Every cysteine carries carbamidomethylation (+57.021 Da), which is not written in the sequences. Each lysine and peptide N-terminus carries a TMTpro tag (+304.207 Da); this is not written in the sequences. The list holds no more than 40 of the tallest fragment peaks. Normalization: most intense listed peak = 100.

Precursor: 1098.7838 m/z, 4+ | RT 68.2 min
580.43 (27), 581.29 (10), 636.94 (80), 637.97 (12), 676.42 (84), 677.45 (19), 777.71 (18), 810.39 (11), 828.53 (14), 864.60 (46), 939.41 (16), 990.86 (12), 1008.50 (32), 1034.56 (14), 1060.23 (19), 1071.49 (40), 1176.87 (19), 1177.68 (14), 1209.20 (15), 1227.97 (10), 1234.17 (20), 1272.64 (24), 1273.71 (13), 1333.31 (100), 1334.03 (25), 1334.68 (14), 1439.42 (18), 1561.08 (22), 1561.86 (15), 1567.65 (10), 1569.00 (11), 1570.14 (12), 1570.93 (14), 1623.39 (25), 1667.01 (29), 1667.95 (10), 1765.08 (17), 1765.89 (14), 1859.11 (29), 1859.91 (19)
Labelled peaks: 676.42 y4, 864.60 y6, 1561.08 y28++, 580.43 b7++, 1272.64 b8, 636.94 b8++, 1008.50 b15++, 1333.31 b21++, 1623.39 b27++, 1667.01 b28++, 1765.08 b30++, 777.71 y5 or b11++, 1859.11 y16 or b32++, 677.45 y4 isotope, 1273.71 b8 isotope
Suggested sequence: THLCDVEIPGQGPM[+15.9949]CESNSTMPGPSLESPVSTPAGK
Probability: 45%
Other candidates: THLCDVEIPGQGPMCESNSTM[+15.9949]PGPSLESPVSTPAGK (40%)
Too few site-determining ions to place the modification firmly.
Taxon: Homo sapiens

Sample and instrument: The origin of the sample is Homo sapiens. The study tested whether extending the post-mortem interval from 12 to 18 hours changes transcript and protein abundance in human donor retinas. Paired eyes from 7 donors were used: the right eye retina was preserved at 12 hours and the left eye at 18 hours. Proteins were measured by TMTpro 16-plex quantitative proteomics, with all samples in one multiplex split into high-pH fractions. Cleavage enzyme: trypsin. MS2 spectra: CID, acquired on Orbitrap Eclipse. Fragment masses are of low resolution, good to about 0.5 m/z.